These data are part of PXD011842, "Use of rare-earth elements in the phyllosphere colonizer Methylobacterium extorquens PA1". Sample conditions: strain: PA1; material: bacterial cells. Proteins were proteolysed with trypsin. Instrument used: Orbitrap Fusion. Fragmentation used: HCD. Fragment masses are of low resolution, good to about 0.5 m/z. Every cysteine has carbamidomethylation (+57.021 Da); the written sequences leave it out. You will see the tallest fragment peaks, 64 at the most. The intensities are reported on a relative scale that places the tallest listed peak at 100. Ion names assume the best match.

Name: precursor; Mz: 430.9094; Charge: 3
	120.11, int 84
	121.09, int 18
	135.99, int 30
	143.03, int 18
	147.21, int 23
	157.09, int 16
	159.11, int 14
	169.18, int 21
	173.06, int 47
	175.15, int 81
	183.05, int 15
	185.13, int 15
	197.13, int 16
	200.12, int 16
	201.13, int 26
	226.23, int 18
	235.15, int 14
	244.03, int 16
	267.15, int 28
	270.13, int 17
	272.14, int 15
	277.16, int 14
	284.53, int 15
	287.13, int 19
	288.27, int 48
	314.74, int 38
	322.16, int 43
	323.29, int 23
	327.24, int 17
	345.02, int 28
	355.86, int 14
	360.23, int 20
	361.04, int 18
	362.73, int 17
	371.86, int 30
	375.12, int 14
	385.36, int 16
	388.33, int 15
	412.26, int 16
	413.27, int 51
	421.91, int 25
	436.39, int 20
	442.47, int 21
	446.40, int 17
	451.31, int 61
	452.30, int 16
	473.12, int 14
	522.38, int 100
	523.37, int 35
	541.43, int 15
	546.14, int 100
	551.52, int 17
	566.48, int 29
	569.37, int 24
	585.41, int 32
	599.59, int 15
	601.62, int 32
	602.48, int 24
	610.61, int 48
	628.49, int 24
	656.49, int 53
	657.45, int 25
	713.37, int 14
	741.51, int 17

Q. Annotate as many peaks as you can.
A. {"173.06": "a2", "175.15": "y1", "201.13": "b2", "288.27": "y2", "385.36": "b7^2", "451.31": "y3", "522.38": "y4", "523.37": "y4 M+1", "546.14": "y9^2", "585.41": "b5", "610.61": "y10^2", "656.49": "b6", "657.45": "b6 M+1"}

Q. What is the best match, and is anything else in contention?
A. AEIRDALAYLR, very strong

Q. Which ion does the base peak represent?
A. That's y4 at m/z 522.38, in other words the last 4 residues (AYLR), charge 1+.

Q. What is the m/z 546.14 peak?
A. The peak at m/z 546.14 comes from y9^2, that is, the last 9 residues (IRDALAYLR), charge 2+.